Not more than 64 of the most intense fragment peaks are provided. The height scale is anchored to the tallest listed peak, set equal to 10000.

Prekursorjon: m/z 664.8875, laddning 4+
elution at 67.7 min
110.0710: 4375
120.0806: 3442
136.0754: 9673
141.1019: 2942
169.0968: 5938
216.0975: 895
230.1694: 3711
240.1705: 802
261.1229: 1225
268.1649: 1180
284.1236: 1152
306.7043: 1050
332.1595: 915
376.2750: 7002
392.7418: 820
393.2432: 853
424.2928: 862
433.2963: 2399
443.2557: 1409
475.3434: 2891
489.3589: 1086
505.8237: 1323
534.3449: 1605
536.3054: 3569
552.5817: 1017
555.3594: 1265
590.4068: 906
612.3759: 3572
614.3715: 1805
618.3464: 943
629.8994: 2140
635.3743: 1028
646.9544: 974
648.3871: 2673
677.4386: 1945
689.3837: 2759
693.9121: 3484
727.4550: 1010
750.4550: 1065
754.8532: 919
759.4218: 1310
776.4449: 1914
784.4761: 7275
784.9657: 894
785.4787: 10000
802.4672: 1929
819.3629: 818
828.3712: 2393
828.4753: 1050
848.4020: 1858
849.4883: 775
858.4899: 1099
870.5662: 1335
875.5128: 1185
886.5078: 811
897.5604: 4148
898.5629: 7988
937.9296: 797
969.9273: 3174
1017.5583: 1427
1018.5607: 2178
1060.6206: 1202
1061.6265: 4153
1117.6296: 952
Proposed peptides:
1. [TMT6plex]-K[TMT6plex]IFYVNYLSELSEHVK[TMT6plex] - 99%
PTMs: a TMT 6/10/11-plex tag on the N-terminus, a TMT 6/10/11-plex tag on K1 and a TMT 6/10/11-plex tag on K16; Chemical formula: C117[13C]12H201N24[15N]3O32; Theoretical neutral mass: 2655.5245 Da; Mass error: -1.3 ppm; Intensity explained: 32%; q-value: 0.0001; Source protein: Rho GTPase-activating protein 1 (Arhgap1, Q5FWK3); Residues: 185-200; Organism: Mus musculus; Measured neutral mass: 2655.521 Da
Peak annotations: 376.2750 y1+, 475.3434 y2+, 306.7043 y3++, 828.4753 y5+, 424.2928 b3++, 505.8237 b4++, 555.3594 b5++, 612.3759 b6++, 693.9121 b7++, 750.4550 b8++, 858.4899 b10++, 784.9657 b9-H2O++, 849.4883 b10-H2O++, 110.0710 imm. H, 120.0806 imm. F, 136.0754 imm. Y, 230.1694 intact tag

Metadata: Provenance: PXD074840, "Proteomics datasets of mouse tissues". Source species: Mus musculus. Sample details: strain: C57BL/6N; sex: male and female mixed in TMT set. Proteins were subjected to digestion with trypsin. Spectra from Orbitrap Exploris 240, fragmentation method HCD.